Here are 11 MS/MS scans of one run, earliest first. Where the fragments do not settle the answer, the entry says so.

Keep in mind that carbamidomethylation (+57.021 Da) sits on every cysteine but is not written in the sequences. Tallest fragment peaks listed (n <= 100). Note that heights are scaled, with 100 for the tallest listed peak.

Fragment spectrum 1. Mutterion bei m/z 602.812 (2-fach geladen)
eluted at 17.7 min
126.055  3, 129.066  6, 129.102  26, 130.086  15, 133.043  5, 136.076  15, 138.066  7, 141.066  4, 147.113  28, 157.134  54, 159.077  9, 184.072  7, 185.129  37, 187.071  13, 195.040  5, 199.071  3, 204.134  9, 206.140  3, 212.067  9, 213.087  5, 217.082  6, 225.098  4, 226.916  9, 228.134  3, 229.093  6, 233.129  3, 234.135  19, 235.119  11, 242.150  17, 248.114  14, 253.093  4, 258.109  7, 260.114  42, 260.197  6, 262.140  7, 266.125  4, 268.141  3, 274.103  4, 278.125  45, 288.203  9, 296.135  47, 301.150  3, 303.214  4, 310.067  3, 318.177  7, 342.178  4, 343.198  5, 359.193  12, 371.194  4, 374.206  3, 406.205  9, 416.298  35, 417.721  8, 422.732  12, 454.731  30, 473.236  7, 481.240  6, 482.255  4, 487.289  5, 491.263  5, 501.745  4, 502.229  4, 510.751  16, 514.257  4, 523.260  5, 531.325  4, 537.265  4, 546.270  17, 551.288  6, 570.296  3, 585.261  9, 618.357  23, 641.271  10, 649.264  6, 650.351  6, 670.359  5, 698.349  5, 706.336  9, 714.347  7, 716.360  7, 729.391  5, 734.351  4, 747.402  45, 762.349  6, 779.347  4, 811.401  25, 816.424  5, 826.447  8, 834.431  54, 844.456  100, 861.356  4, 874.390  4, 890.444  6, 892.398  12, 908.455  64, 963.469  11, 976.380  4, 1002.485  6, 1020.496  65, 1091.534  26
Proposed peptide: LAGESESN[Deamidated]LRK, 0.99
Fragment annotation: 147.113: y1; 303.214: y2; 416.298: y3; 531.325: y4; 618.357: y5; 747.402: y6; 374.206: y6(2+); 834.431: y7; 417.721: y7(2+); 963.469: y8; 1020.496: y9; 510.751: y9(2+); 1091.534: y10; 546.270: y10(2+); 185.129: b2; 242.150: b3; 371.194: b4; 129.102: y1-H2O; 130.086: y1-NH3; 729.391: y6-H2O; 816.424: y7-H2O; 473.236: y8-H2O(2+); 1002.485: y9-H2O; 501.745: y9-H2O(2+); 537.265: y10-H2O(2+); 157.134: a2; 343.198: a4; 258.109: int(AGE); 274.103: int(GES)

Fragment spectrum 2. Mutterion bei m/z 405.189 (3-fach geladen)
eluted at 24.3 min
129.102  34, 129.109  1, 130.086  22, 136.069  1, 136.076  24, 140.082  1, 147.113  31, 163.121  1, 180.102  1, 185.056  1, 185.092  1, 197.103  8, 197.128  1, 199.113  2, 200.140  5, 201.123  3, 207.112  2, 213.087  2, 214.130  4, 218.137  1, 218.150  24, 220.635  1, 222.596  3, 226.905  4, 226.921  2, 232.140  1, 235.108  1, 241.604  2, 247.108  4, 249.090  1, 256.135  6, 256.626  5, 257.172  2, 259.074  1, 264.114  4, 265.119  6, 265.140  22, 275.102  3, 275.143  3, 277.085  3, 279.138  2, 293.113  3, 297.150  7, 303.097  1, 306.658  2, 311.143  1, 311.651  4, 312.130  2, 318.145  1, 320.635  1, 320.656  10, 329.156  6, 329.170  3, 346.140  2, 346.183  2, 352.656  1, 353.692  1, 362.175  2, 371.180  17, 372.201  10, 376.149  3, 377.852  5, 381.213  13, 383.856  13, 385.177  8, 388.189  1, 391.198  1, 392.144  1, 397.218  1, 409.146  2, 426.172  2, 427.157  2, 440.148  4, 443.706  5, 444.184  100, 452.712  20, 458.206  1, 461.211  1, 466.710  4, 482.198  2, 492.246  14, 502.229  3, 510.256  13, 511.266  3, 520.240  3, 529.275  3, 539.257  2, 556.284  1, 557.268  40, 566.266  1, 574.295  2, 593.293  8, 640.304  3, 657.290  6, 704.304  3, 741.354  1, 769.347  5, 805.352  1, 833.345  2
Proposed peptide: GRN[Deamidated]DLM[Oxidation]EYAK, 0.99
Fragment annotation: 147.113: y1; 218.150: y2; 381.213: y3; 510.256: y4; 657.290: y5; 214.130: b2; 329.156: b3; 444.184: b4; 222.596: b4(2+); 557.268: b5; 279.138: b5(2+); 704.304: b6; 352.656: b6(2+); 833.345: b7; 129.102: y1-H2O; 130.086: y1-NH3; 200.140: y2-H2O; 201.123: y2-NH3; 492.246: y4-H2O; 593.293: y5-CH4SO; 320.635: y5-NH3(2+); 197.103: b2-NH3; 311.143: b3-H2O; 312.130: b3-NH3; 426.172: b4-H2O; 427.157: b4-NH3; 539.257: b5-H2O; 640.304: b6-CH4SO; 769.347: b7-CH4SO; 529.275: a5; 805.352: a7; 383.856: precursor-CH4SO(3+); 207.112: int(YA-CO); 235.108: int(YA); 249.090: int(M[Oxidation]E-CO); 259.074: int(M[Oxidation]E-H2O); 265.119: int(EY-CO); 275.102: int(EY-H2O); 277.085: int(M[Oxidation]E); 293.113: int(EY); 440.148: int(M[Oxidation]EY); 136.076: Imm-Y

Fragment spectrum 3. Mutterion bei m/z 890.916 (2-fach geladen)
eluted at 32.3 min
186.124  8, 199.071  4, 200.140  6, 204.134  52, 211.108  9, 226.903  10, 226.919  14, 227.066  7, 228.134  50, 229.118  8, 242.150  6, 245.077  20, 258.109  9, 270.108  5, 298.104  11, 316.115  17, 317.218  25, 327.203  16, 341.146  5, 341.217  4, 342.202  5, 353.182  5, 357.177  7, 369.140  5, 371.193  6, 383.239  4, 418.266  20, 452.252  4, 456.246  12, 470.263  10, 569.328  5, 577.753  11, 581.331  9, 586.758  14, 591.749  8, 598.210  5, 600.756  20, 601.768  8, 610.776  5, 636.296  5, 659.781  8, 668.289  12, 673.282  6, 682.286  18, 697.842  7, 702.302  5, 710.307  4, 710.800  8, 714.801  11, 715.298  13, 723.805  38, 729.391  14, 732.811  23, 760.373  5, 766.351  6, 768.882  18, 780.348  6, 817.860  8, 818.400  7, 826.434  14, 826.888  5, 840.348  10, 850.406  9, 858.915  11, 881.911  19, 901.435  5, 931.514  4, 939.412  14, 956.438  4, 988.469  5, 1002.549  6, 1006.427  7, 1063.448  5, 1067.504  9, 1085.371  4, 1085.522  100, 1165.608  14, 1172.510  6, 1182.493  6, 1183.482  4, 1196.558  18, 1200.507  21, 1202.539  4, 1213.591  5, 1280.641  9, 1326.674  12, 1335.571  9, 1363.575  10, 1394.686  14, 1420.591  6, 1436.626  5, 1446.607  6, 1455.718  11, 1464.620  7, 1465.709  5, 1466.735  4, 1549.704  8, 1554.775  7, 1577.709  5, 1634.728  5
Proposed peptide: EDAANN[Deamidated]YARGHYTIGK, 0.95
Fragment annotation: 204.134: y2; 317.218: y3; 418.266: y4; 581.331: y5; 931.514: y8; 1002.549: y9; 1165.608: y10; 1280.641: y11; 1394.686: y12; 697.842: y12(2+); 1465.709: y13; 768.882: y14(2+); 245.077: b2; 316.115: b3; 1006.427: b9; 1063.448: b10; 1200.507: b11; 600.756: b11(2+); 1363.575: b12; 682.286: b12(2+); 1464.620: b13; 732.811: b13(2+); 1577.709: b14; 1634.728: b15; 817.860: b15(2+); 186.124: y2-H2O; 760.373: y14-NH3(2+); 227.066: b2-H2O; 298.104: b3-H2O; 369.140: b4-H2O; 598.210: b6-H2O; 1182.493: b11-H2O; 1183.482: b11-NH3; 591.749: b11-H2O(2+); 673.282: b12-H2O(2+); 1446.607: b13-H2O; 723.805: b13-H2O(2+); 780.348: b14-H2O(2+); 1172.510: a11; 1335.571: a12; 1436.626: a13; 1549.704: a14; 881.911: precursor-H2O(2+); 258.109: int(DAA)

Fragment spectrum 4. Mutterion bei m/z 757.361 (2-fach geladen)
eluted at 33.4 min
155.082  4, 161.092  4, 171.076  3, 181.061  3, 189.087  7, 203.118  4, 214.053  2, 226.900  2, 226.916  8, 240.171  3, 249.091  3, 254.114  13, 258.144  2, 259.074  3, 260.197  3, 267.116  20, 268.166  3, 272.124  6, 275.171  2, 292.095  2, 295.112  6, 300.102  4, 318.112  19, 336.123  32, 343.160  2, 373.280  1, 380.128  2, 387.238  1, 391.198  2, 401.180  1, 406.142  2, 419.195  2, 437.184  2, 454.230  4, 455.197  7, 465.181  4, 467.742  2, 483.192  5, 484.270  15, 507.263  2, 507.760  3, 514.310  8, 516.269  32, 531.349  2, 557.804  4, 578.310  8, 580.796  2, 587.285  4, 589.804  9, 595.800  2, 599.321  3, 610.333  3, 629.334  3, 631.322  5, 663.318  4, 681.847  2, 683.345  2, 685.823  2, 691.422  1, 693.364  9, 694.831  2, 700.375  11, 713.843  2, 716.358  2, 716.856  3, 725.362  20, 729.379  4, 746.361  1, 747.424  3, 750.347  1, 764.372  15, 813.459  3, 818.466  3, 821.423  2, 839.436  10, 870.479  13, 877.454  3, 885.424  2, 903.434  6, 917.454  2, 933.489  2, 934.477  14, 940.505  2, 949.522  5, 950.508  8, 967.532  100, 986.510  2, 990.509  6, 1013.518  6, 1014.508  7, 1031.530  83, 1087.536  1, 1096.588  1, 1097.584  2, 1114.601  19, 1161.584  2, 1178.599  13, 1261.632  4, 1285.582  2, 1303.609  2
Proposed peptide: STMYPGIADRM[Oxidation]QK, 0.99
Fragment annotation: 275.171: y2; 578.310: y4; 764.372: y6; 877.454: y7; 934.477: y8; 467.742: y8(2+); 1031.530: y9; 516.269: y9(2+); 663.318: y11(2+); 713.843: y12(2+); 189.087: b2; 483.192: b4; 750.347: b7; 258.144: y2-NH3; 514.310: y4-CH4SO; 629.334: y5-CH4SO; 700.375: y6-CH4SO; 746.361: y6-H2O; 813.459: y7-CH4SO; 870.479: y8-CH4SO; 917.454: y8-NH3; 967.532: y9-CH4SO; 1013.518: y9-H2O; 1014.508: y9-NH3; 484.270: y9-CH4SO(2+); 507.263: y9-H2O(2+); 507.760: y9-NH3(2+); 1261.632: y11-CH4SO; 631.322: y11-CH4SO(2+); 681.847: y12-CH4SO(2+); 171.076: b2-H2O; 465.181: b4-H2O; 1303.609: b12-CH4SO; 161.092: a2; 455.197: a4; 725.362: precursor-CH4SO(2+); 268.166: int(PGI); 454.230: int(PGIAD); 610.333: int(PGIADR)

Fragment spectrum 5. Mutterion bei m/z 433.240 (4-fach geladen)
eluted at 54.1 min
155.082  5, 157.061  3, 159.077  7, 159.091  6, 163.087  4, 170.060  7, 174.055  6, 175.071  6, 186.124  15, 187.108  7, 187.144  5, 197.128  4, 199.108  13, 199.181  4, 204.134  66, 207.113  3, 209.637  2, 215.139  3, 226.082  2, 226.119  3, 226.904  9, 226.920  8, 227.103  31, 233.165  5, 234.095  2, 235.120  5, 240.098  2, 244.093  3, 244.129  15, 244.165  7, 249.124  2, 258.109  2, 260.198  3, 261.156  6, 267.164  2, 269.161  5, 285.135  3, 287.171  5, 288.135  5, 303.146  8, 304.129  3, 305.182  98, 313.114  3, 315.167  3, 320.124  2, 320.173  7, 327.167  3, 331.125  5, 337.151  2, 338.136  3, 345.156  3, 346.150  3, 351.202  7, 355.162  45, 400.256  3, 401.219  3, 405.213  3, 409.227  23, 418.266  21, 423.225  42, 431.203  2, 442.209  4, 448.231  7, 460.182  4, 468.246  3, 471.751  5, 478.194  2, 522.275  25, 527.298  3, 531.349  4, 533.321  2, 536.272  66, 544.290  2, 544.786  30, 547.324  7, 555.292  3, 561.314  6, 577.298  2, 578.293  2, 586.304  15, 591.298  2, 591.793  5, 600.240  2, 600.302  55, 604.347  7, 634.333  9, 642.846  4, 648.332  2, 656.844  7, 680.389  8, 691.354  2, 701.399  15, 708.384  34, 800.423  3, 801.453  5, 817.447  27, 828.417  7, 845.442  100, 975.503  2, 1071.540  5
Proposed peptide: YRQLFHPEQLITGK, 0.85 or YRQIFHPEQLITGK, 0.10
I/L variants: identical fragment masses.
Fragment annotation, assuming the first: 204.134: y2; 305.182: y3; 418.266: y4; 209.637: y4(2+); 531.349: y5; 320.173: b2; 448.231: b3; 561.314: b4; 708.384: b5; 845.442: b6; 423.225: b6(2+); 471.751: b7(2+); 1071.540: b8; 536.272: b8(2+); 600.302: b9(2+); 656.844: b10(2+); 186.124: y2-H2O; 187.108: y2-NH3; 287.171: y3-H2O; 400.256: y4-H2O; 303.146: b2-NH3; 431.203: b3-NH3; 544.290: b4-NH3; 691.354: b5-NH3; 828.417: b6-NH3; 591.298: b9-H2O(2+); 591.793: b9-NH3(2+); 648.332: b10-NH3(2+); 533.321: a4; 680.389: a5; 817.447: a6; 159.077: int(TG); 187.144: int(IT-CO); 197.128: int(IT-H2O); 199.108: int(PE-CO); 215.139: int(IT); 227.103: int(PE); 235.120: int(HP); 240.098: int(EQ-H2O); 258.109: int(EQ); 285.135: int(FH); 337.151: int(PEQ-H2O); 355.162: int(PEQ); 468.246: int(PEQL)

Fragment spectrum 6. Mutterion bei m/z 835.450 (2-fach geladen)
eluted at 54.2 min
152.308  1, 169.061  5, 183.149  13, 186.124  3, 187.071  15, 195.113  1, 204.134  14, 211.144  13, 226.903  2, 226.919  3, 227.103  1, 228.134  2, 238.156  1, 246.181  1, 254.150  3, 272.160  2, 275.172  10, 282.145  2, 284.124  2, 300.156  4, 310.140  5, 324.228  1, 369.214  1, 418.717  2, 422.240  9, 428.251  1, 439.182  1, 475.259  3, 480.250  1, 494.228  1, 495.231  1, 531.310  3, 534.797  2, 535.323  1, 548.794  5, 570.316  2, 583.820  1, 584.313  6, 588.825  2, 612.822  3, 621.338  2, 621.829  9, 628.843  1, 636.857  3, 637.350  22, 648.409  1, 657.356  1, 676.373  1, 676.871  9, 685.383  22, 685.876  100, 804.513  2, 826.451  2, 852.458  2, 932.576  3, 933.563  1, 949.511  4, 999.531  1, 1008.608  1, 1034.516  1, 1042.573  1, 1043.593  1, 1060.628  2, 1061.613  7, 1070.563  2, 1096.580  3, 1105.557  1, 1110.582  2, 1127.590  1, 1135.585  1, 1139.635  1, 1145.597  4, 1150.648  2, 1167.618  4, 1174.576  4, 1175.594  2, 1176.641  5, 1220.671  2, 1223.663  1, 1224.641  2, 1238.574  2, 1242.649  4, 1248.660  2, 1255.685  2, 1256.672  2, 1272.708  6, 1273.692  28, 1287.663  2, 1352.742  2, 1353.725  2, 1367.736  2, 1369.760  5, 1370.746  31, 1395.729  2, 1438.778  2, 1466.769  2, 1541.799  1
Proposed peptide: EGIPPDQ[Deamidated]QRLIFAGK, 0.60 or EGIPPDQQ[Deamidated]RLIFAGK, 0.35
Same sequence; the site is what is uncertain.
Fragment annotation, assuming the first: 204.134: y2; 275.172: y3; 422.240: y4; 535.323: y5; 648.409: y6; 804.513: y7; 932.576: y8; 1061.613: y9; 531.310: y9(2+); 1176.641: y10; 588.825: y10(2+); 1273.692: y11; 637.350: y11(2+); 1370.746: y12; 685.876: y12(2+); 187.071: b2; 300.156: b3; 1135.585: b10; 1248.660: b11; 1395.729: b12; 1466.769: b13; 186.124: y2-H2O; 1255.685: y11-H2O; 1256.672: y11-NH3; 628.843: y11-NH3(2+); 1352.742: y12-H2O; 1353.725: y12-NH3; 676.871: y12-H2O(2+); 169.061: b2-H2O; 282.145: b3-H2O; 272.160: a3; 1220.671: a11; 1367.736: a12; 1438.778: a13; 826.451: precursor-H2O(2+); 183.149: int(IP-CO); 195.113: int(PP); 211.144: int(IP); 310.140: int(PPD); 439.182: int(PPDQ[Deamidated])

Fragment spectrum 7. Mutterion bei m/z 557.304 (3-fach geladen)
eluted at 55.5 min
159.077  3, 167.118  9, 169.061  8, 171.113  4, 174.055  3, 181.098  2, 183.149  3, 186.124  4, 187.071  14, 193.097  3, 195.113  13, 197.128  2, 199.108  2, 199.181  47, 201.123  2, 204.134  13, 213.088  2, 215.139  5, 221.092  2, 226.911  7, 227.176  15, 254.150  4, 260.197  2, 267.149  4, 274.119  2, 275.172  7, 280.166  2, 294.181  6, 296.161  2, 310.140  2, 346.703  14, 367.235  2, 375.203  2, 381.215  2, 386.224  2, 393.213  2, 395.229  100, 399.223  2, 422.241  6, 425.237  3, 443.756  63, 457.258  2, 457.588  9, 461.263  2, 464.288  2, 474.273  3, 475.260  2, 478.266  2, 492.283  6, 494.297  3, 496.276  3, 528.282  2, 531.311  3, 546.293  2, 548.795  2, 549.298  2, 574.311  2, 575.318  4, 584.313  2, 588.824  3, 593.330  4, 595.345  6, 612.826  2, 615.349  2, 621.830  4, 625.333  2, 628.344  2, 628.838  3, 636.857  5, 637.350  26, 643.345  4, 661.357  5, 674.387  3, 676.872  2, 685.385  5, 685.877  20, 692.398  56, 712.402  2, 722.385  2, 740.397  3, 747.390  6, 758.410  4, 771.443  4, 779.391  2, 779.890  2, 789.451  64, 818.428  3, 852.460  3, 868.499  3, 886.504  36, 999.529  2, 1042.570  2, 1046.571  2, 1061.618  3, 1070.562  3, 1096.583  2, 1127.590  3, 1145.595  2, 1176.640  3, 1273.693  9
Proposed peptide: EGIPPDQ[Deamidated]QRLIFAGK, 0.50 or EGIPPDQQ[Deamidated]RLIFAGK, 0.45
Same sequence; the site is what is uncertain.
Fragment annotation, assuming the first: 204.134: y2; 275.172: y3; 422.241: y4; 1061.618: y9; 531.311: y9(2+); 1176.640: y10; 588.824: y10(2+); 1273.693: y11; 637.350: y11(2+); 685.877: y12(2+); 457.588: y12(3+); 187.071: b2; 186.124: y2-H2O; 628.344: y11-H2O(2+); 628.838: y11-NH3(2+); 676.872: y12-H2O(2+); 169.061: b2-H2O; 159.077: a2

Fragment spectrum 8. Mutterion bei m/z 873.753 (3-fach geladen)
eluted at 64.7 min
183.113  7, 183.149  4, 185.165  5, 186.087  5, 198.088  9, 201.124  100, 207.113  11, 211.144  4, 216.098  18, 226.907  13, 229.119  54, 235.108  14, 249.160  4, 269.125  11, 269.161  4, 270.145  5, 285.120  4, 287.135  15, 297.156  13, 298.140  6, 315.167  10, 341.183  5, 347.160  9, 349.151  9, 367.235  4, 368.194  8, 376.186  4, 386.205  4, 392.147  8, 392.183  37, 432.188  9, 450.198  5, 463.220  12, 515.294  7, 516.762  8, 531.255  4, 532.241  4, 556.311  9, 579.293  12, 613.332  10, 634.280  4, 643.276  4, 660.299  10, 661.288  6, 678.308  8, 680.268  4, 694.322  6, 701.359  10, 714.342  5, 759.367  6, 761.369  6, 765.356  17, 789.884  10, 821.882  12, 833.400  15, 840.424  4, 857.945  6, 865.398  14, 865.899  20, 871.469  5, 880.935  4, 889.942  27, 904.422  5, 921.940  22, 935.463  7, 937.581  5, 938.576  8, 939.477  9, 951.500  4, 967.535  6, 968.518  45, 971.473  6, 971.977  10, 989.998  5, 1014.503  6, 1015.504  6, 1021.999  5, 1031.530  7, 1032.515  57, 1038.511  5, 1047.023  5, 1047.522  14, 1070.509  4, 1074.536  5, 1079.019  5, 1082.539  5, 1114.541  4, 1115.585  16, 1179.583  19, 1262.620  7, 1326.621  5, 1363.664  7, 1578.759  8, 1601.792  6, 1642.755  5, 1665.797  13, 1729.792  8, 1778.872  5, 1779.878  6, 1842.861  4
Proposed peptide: DLYANTVLSGGTTMYPGIADRM[Oxidation]Q[Deamidated]K, 0.99
Fragment annotation: 579.293: y4; 694.322: y5; 765.356: y6; 935.463: y8; 1032.515: y9; 516.762: y9(2+); 1326.621: y11; 714.342: y12(2+); 1642.755: y15; 821.882: y15(2+); 1729.792: y16; 865.398: y16(2+); 1842.861: y17; 921.940: y17(2+); 971.473: y18(2+); 1021.999: y19(2+); 1079.019: y20(2+); 1114.541: y21(2+); 229.119: b2; 392.183: b3; 463.220: b4; 678.308: b6; 515.294: y4-CH4SO; 701.359: y6-CH4SO; 871.469: y8-CH4SO; 968.518: y9-CH4SO; 1014.503: y9-H2O; 1262.620: y11-CH4SO; 1363.664: y12-CH4SO; 1578.759: y15-CH4SO; 789.884: y15-CH4SO(2+); 1665.797: y16-CH4SO; 833.400: y16-CH4SO(2+); 1778.872: y17-CH4SO; 889.942: y17-CH4SO(2+); 939.477: y18-CH4SO(2+); 989.998: y19-CH4SO(2+); 1047.023: y20-CH4SO(2+); 1070.509: y20-NH3(2+); 1082.539: y21-CH4SO(2+); 660.299: b6-H2O; 661.288: b6-NH3; 759.367: b7-H2O; 201.124: a2; 186.087: int(AN); 198.088: int(NT-H2O); 207.113: int(YA-CO); 216.098: int(NT); 235.108: int(YA); 269.125: int(ANT-H2O); 287.135: int(ANT); 297.156: int(NTV-H2O); 315.167: int(NTV); 349.151: int(YAN); 386.205: int(ANTV); 450.198: int(YANT); 865.899: y16(2+) iso1; 971.977: y18(2+) iso1; 1015.504: y9-H2O iso1; 1779.878: y17-CH4SO iso1

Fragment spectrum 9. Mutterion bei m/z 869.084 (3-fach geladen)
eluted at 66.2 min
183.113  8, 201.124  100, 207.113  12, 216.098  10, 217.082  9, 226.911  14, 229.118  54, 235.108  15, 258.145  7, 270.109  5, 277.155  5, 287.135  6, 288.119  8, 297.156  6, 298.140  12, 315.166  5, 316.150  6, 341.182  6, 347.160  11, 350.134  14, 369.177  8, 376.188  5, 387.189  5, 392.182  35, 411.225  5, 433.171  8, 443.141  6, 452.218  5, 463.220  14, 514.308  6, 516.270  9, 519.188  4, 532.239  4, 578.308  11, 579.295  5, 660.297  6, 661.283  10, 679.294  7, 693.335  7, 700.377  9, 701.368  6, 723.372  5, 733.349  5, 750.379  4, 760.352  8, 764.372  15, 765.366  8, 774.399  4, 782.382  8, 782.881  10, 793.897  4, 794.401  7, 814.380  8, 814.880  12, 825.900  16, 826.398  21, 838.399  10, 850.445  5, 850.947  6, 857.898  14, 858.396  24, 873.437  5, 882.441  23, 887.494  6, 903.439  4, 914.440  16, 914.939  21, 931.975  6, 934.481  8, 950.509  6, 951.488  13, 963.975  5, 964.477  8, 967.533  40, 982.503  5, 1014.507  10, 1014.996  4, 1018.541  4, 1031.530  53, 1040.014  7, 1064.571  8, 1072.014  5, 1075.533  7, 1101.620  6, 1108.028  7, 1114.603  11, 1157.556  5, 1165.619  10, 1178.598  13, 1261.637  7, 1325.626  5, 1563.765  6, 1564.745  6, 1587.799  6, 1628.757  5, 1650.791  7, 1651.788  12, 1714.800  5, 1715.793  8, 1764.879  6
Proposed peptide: DLYAN[Deamidated]TVLSGGSTMYPGIADRM[Oxidation]QK, 0.65 or other, 0.35
Fragment annotation: 578.308: y4; 693.335: y5; 764.372: y6; 934.481: y8; 1031.530: y9; 516.270: y9(2+); 1325.626: y11; 814.380: y15(2+); 1714.800: y16; 857.898: y16(2+); 914.440: y17(2+); 963.975: y18(2+); 1014.507: y19(2+); 1072.014: y20(2+); 229.118: b2; 392.182: b3; 463.220: b4; 679.294: b6; 258.145: y2-NH3; 514.308: y4-CH4SO; 700.377: y6-CH4SO; 967.533: y9-CH4SO; 1261.637: y11-CH4SO; 1563.765: y15-CH4SO; 782.382: y15-CH4SO(2+); 1650.791: y16-CH4SO; 825.900: y16-CH4SO(2+); 882.441: y17-CH4SO(2+); 931.975: y18-CH4SO(2+); 982.503: y19-CH4SO(2+); 1040.014: y20-CH4SO(2+); 661.283: b6-H2O; 760.352: b7-H2O; 873.437: b8-H2O; 201.124: a2; 270.109: int(AN[Deamidated]T-H2O); 288.119: int(AN[Deamidated]T); 298.140: int(N[Deamidated]TV-H2O); 315.166: int(LSGG); 316.150: int(N[Deamidated]TV); 350.134: int(YAN[Deamidated]); 387.189: int(AN[Deamidated]TV); 782.881: y15-CH4SO(2+) iso1; 814.880: y15(2+) iso1; 826.398: y16-CH4SO(2+) iso1; 858.396: y16(2+) iso1; 914.939: y17(2+) iso1; 964.477: y18(2+) iso1; 1651.788: y16-CH4SO iso1; 1715.793: y16 iso1

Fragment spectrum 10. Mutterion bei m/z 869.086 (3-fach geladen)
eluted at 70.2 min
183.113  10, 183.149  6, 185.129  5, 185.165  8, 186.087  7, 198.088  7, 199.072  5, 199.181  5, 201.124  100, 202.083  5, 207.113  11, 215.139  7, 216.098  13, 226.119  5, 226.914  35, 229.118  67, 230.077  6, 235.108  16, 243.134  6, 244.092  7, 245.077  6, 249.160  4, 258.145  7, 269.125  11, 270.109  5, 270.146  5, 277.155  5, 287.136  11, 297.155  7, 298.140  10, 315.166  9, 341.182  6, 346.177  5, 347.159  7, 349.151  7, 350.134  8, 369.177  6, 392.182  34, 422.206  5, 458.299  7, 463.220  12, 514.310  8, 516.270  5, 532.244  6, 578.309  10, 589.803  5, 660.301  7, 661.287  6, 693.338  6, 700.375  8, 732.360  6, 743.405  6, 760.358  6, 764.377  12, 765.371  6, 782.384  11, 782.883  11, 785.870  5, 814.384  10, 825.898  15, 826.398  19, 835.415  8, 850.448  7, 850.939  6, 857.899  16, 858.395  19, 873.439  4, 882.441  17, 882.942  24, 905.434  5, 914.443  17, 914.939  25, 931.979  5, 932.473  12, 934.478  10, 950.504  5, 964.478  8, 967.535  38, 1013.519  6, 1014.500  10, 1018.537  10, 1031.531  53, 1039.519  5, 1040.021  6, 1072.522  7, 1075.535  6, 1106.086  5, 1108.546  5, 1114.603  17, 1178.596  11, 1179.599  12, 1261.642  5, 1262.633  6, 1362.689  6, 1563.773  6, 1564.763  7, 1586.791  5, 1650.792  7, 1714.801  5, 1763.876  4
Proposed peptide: DLYANTVLSGGSTMYPGIADRM[Oxidation]QK via the M+1 peak, 0.98
Fragment annotation: 422.206: y3; 578.309: y4; 693.338: y5; 764.377: y6; 934.478: y8; 1031.531: y9; 516.270: y9(2+); 785.870: y14(2+); 814.384: y15(2+); 1714.801: y16; 857.899: y16(2+); 914.443: y17(2+); 1014.500: y19(2+); 229.118: b2; 392.182: b3; 463.220: b4; 258.145: y2-NH3; 514.310: y4-CH4SO; 700.375: y6-CH4SO; 967.535: y9-CH4SO; 1013.519: y9-H2O; 1261.642: y11-CH4SO; 1362.689: y12-CH4SO; 782.384: y15-CH4SO(2+); 1650.792: y16-CH4SO; 825.898: y16-CH4SO(2+); 1763.876: y17-CH4SO; 882.441: y17-CH4SO(2+); 905.434: y17-H2O(2+); 660.301: b6-H2O; 661.287: b6-NH3; 760.358: b7-NH3; 873.439: b8-NH3; 201.124: a2; 202.083: int(SGG); 269.125: int(ANT-H2O); 287.136: int(ANT); 297.155: int(NTV-H2O); 315.166: int(NTV); 349.151: int(YAN); 782.883: y15-CH4SO(2+) iso1; 826.398: y16-CH4SO(2+) iso1; 858.395: y16(2+) iso1; 882.942: y17-CH4SO(2+) iso1; 914.939: y17(2+) iso1

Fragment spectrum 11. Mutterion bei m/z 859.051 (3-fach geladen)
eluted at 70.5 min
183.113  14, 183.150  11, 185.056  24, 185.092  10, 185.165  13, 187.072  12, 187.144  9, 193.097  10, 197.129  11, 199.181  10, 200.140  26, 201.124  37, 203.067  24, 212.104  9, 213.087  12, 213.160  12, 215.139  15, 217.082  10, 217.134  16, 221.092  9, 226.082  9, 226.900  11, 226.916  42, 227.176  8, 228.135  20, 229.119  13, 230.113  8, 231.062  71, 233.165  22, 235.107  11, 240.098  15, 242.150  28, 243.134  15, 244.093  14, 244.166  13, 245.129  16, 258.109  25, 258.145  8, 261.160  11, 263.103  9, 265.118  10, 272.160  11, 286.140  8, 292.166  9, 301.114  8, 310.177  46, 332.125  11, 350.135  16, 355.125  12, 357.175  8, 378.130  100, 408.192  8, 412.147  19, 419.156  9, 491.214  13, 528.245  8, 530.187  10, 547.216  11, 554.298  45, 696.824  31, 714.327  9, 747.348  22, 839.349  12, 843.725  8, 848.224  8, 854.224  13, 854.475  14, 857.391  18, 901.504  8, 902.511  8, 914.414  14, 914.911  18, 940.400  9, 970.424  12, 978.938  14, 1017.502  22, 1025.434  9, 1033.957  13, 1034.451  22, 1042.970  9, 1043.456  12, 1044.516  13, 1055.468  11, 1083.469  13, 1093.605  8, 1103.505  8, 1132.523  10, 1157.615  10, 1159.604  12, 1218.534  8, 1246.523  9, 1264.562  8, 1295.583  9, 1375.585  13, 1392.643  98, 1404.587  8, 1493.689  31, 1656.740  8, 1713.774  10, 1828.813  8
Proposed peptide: DDFLQQN[Deamidated]GYTPYDRFCPFYK, 0.80 or DDFLQQ[Deamidated]NGYTPYDRFCPFYK, 0.15
Same sequence; the site is what is uncertain.
Fragment annotation, assuming the first: 310.177: y2; 554.298: y4; 714.327: y5; 1017.502: y7; 1132.523: y8; 1295.583: y9; 1392.643: y10; 696.824: y10(2+); 1493.689: y11; 747.348: y11(2+); 1656.740: y12; 1713.774: y13; 857.391: y13(2+); 1828.813: y14; 914.911: y14(2+); 978.938: y15(2+); 1042.970: y16(2+); 231.062: b2; 378.130: b3; 491.214: b4; 292.166: y2-H2O; 970.424: y15-NH3(2+); 1033.957: y16-H2O(2+); 1034.451: y16-NH3(2+); 203.067: a2; 350.135: a3; 193.097: int(GY-CO); 217.134: int(PF-CO); 221.092: int(GY); 233.165: int(FL-CO); 235.107: int(DF-CO); 242.150: int(LQ); 244.093: int(QN[Deamidated]); 245.129: int(PF); 261.160: int(FL); 263.103: int(DF); 265.118: int(YT); 301.114: int(QN[Deamidated]G); 408.192: int(PFY); 839.349: int(PYDRFC)

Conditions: The peptides come from proteins digested with trypsin. Acquisition details: instrument Orbitrap Exploris 480, fragmentation HCD.